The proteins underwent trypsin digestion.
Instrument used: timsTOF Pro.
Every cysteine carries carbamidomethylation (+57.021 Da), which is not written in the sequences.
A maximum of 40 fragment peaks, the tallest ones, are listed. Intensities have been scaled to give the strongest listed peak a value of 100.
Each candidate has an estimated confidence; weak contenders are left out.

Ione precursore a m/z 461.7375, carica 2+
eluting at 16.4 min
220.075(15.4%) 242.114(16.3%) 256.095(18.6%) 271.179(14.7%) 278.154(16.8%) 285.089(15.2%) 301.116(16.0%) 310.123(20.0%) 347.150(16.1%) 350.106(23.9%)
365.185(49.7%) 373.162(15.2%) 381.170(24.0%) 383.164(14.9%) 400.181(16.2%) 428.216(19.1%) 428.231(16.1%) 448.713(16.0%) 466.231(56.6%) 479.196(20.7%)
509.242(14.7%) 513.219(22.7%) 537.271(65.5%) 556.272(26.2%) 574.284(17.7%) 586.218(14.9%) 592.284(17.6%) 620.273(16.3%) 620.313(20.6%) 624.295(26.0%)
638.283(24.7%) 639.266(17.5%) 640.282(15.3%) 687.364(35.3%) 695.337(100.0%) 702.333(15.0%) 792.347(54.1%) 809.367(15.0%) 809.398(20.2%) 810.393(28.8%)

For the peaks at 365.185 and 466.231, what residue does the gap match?
The separation is 101.046, consistent with threonine (T) at residue mass 101.048.

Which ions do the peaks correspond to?
278.154 [y2 +MK] | 365.185 [y3 +S] | 466.231 [y4 +T] | 537.271 [y5 +A] | 624.295 [y6 +S] | 695.337 [y7 +A] | 809.367 [y8 +N] | 792.347 [y8-NH3] | 271.179 [a3]

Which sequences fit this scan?
INASATSMK
Confidence in the match: 0.99